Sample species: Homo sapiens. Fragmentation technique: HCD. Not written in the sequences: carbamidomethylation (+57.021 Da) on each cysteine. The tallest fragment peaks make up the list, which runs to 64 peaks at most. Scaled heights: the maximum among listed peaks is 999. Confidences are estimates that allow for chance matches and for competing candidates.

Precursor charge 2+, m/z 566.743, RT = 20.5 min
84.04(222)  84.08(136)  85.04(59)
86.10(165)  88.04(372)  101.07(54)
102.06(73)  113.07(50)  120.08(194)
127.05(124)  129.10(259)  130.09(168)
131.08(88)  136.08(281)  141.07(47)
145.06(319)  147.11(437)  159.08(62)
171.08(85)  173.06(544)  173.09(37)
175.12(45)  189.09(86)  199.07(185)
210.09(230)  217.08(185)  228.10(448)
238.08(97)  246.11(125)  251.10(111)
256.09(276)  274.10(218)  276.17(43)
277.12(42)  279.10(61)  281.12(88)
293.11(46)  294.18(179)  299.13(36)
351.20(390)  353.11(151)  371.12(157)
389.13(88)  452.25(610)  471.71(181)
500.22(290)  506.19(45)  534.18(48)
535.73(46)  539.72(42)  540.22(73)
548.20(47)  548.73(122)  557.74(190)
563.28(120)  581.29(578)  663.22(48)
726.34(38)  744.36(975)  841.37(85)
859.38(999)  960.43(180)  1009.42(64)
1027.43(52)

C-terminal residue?
Lysine, K.

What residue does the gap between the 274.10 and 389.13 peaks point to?
They sit 115.03 apart, and that matches aspartate (D) (residue mass 115.03).

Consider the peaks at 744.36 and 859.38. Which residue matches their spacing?
They sit 115.02 apart, and that matches aspartate (D) (residue mass 115.03).

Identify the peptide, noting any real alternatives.
1) DGTDYETGFK (0.99)

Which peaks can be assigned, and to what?
84.04 -> immonium E-18, 84.08 -> immonium K-17, 88.04 -> a1, 102.06 -> immonium E, 120.08 -> immonium F, 129.10 -> y1-18, 130.09 -> y1-17, 131.08 -> internal-GT-28, 136.08 -> immonium Y, 141.07 -> internal-GT-18, 145.06 -> a2, 147.11 -> y1, 159.08 -> internal-GT, 173.06 -> b2, 189.09 -> internal-TD-28, 199.07 -> internal-TD-18, 217.08 -> internal-TD, 246.11 -> a3, 251.10 -> internal-DY-28, 256.09 -> b3-18, 274.10 -> b3, 276.17 -> y2-18, 279.10 -> internal-DY, 293.11 -> internal-YE, 294.18 -> y2, 351.20 -> y3, 371.12 -> b4-18, 389.13 -> b4, 452.25 -> y4, 471.71 -> y8-18^2, 500.22 -> y9-18^2, 534.18 -> b5-18, 557.74 -> precursor-18^2, 563.28 -> y5-18, 581.29 -> y5, 663.22 -> b6-18, 726.34 -> y6-18, 744.36 -> y6, 841.37 -> y7-18, 859.38 -> y7, 960.43 -> y8

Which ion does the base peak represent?
Assignment for m/z 859.38: y7, i.e. the last 7 residues (DYETGFK), charge 1+.

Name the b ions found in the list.
b2, b3 and b4.

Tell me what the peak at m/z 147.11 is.
m/z 147.11 is assigned as y1, that is, the last residue (K), charge 1+.